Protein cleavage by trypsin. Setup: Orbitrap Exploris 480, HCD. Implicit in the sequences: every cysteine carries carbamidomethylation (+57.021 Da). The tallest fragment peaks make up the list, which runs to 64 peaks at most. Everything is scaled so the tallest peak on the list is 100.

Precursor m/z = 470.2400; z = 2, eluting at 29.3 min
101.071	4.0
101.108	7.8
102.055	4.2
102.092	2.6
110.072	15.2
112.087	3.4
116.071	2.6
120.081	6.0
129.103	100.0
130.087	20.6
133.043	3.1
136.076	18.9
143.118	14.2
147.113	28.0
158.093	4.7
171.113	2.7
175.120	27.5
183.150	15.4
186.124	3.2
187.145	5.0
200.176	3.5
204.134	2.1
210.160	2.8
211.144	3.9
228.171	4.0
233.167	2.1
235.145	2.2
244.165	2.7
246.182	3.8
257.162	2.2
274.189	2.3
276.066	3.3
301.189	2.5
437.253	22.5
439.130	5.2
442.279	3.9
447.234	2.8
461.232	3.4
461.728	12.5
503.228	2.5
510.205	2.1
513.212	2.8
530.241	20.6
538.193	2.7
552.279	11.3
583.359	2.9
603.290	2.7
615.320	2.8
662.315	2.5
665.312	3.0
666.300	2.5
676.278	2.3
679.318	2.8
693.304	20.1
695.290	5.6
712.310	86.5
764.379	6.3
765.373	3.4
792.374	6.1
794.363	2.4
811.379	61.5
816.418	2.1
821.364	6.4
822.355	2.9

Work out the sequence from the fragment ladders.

Precursor m/z = 470.2400, charge = 2+, neutral mass = 938.465 Da.

y ions read from the C-terminal end; the starting point is water plus a proton (19.018):
y1 175.120: +156.102 = R
y2 274.189: +99.069 = V
y3 437.253: +163.064 = Y
y4 552.279: +115.026 = D
y5 712.310: +160.031 = C(+57.02)
y6 811.379: +99.069 = V
From the last y ion to the whole peptide (MH+): 128.09 = K

b series from the N-terminal end, starting value H+ (1.007):
b2 228.171: +227.164 = a gap that could be K + V
b4 503.228: +275.057 = a gap that could be C(+57.02) + D
b5 666.300: +163.072 = Y
Beyond the last b ion, up to the whole peptide (MH+, less water): 255.16 = a gap that could be R + V

The match is KVCDYVR (calculated mass 938.464 Da).

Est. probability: 99%
Interpreted peaks: 175.12 [y1], 274.19 [y2], 437.25 [y3], 552.28 [y4], 712.31 [y5], 811.38 [y6], 228.17 [b2], 503.23 [b4], 666.30 [b5], 158.09 [y1-NH3], 257.16 [y2-NH3], 695.29 [y5-NH3], 210.16 [b2-H2O], 211.14 [b2-NH3], 101.11 [a1], 200.18 [a2], 461.23 [prec-H2O++], 461.73 [prec-NH3++], 276.07 [int(CD)], 439.13 [int(CDY)], 112.09 [Imm-R-NH3], 133.04 [Imm-C(cam)], 136.08 [Imm-Y]